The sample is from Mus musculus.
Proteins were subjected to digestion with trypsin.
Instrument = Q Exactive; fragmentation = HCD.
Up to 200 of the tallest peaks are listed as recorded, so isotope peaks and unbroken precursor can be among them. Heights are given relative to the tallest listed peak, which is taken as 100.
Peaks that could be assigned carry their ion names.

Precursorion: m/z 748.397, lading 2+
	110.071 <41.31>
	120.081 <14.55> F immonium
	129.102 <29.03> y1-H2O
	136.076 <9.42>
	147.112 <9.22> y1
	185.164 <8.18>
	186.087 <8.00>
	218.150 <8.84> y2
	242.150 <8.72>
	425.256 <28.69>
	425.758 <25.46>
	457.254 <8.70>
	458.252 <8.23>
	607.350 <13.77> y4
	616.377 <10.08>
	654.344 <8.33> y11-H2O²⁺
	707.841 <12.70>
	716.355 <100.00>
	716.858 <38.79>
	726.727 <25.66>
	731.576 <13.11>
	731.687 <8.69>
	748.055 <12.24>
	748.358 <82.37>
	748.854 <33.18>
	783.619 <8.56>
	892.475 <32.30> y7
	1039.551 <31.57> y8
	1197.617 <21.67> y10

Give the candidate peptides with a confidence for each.
IGQGTFGEVFK[GG]AK
Confidence: 99%

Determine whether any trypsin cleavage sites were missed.
Zero missed sites.

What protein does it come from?
Cyclin-dependent kinase 9 (Cdk9, Q99J95), residues 25 to 37.

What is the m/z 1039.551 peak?
m/z 1039.551 is due to y8, that is, the last 8 residues (FGEVFKAK), charge 1+.

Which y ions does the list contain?
y1, y2, y4, y7, y8 and y10.